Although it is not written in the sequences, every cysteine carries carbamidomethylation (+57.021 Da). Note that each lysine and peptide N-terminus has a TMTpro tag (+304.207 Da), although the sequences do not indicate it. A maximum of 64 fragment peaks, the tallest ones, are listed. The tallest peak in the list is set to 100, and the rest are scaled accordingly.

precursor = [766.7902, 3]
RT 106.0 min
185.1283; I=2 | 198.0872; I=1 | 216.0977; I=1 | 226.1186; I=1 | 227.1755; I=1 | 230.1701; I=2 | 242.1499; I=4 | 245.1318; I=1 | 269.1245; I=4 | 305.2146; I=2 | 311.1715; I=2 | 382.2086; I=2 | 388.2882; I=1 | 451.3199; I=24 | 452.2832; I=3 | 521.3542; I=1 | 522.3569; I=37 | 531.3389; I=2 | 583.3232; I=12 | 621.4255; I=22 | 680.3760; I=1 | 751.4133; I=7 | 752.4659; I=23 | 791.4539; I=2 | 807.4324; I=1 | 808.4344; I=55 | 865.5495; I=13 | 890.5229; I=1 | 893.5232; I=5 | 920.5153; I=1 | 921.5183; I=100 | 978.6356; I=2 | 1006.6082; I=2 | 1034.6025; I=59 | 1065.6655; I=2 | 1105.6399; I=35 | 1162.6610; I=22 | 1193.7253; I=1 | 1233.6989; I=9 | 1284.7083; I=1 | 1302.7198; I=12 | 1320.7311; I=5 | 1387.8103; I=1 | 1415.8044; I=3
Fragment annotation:
451.3199 y_1+ +K
522.3569 y_2+ +A
621.4255 y_3+ +V
752.4659 y_4+ +M
865.5495 y_5+ +L
978.6356 y_6+ +L
1065.6655 y_7+ +S
1193.7253 y_9+ +GA
452.2832 b_1+ +F
583.3232 b_2+ +M
680.3760 b_3+ +P
751.4133 b_4+ +A
808.4344 b_5+ +G
921.5183 b_6+ +L
1034.6025 b_7+ +I
1105.6399 b_8+ +A
1162.6610 b_9+ +G
1233.6989 b_10+ +A
1320.7311 b_11+ +S
1302.7198 b_11-H2O+
1415.8044 b_12-H2O+
893.5232 a_6+
1006.6082 a_7+
185.1283 internal-IA
198.0872 internal-GAS-H2O
216.0977 internal-GAS
226.1186 internal-PAG
227.1755 internal-LI
242.1499 internal-AGL
245.1318 internal-LM
305.2146 tag ion
Proposed peptide: FMPAGLIAGASLLMVAK
Confidence in the match: confident, 99%
Calculated monoisotopic mass: 2297.3500 Da
Precursor mass error: -0.6 ppm
Intensity explained: 95%
Bond coverage: 16 of 16
Taxon: Rattus norvegicus
Residues the ladder does not order: none

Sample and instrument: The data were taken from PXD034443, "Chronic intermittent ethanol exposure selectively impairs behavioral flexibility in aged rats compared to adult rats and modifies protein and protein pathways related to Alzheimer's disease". This sample is of Rattus norvegicus origin. Recorded for this sample: material: hippocampus; time: young adult (8 weeks old at start); tmt mix: ethanol gavage and water gavage rats; fraction: 13. Enzymatic digestion was performed using trypsin. MS used: Q Exactive HF.